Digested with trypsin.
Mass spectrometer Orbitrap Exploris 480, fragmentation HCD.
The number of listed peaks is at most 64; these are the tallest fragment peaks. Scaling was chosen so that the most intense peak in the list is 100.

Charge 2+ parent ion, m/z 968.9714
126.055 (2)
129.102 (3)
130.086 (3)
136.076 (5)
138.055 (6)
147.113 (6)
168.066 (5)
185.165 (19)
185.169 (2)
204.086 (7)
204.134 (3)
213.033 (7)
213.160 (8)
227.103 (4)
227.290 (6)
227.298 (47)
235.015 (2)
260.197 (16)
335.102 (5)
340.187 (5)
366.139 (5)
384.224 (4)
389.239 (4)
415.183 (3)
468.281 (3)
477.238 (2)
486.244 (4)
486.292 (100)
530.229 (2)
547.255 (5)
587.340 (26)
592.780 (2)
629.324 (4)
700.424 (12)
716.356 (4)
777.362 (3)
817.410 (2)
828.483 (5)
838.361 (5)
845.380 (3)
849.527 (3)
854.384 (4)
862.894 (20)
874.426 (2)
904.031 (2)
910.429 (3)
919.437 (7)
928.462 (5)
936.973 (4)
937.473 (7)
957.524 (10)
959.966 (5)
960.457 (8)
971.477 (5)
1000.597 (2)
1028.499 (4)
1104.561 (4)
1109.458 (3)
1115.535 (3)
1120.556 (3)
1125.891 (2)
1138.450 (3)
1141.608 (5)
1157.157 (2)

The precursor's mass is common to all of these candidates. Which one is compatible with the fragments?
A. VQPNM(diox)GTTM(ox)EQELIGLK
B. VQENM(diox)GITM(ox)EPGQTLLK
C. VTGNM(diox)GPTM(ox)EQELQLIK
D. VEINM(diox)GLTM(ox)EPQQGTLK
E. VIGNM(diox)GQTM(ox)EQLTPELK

Candidate E. Matched fragment ions of the b and y series: 3 for A, 3 for B, 3 for C, 3 for D and 16 for E.

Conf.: 90%
Peak annotations:
129.102	y1-H2O
130.086	y1-NH3
147.113	y1
185.165	a2
213.160	b2
227.103	int PE
260.197	y2
335.102	int GNM(diox)
340.187	int PEL
384.224	b4
389.239	y3
468.281	y4-H2O
486.292	y4
530.229	b5-NH3
547.255	b5
587.340	y5
700.424	y6
777.362	y13++
828.483	y7
854.384	y15-NH3++
862.894	y15++
910.429	y16-H2O++
919.437	y16++
936.973	prec-CH4SO++
937.473	prec-CH4SO++ isotope
957.524	y8
959.966	prec-H2O++
960.457	prec-NH3++
1104.561	y9
1109.458	b10
1141.608	y10-CH4SO